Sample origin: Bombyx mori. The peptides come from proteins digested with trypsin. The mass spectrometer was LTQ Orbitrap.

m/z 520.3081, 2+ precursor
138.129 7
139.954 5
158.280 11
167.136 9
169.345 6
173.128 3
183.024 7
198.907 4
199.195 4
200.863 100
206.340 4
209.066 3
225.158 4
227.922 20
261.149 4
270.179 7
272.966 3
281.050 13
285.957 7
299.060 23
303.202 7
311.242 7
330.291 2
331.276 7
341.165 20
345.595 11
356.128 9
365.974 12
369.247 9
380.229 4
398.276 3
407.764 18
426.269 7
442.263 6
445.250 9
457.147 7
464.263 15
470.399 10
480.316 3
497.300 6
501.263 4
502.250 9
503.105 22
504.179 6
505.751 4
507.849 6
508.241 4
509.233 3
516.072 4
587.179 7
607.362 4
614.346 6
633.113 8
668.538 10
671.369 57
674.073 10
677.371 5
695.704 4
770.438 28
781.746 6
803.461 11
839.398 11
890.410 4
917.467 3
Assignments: {"303.202": "y3+ +VGK", "614.346": "y6+ +VPN(+0.98)", "671.369": "y7+ +G", "770.438": "y8+ +V", "442.263": "y9++ +I", "270.179": "b3+ +VGI", "369.247": "b4+ +V", "426.269": "b5+ +G", "398.276": "a5+"}
Best hit: VGIVGVPN(+0.98)VGK, 0.95
Mods: deamidation on N8; Molecular formula: C47H82N12O14; Theoretical neutral mass: 1038.6073 Da; From protein: Obg-like ATPase 1 (732871, Q1HQC4); Protein's organism: Bombyx mori; Order taken from the database: V1-G2, V6-N8, V9-K11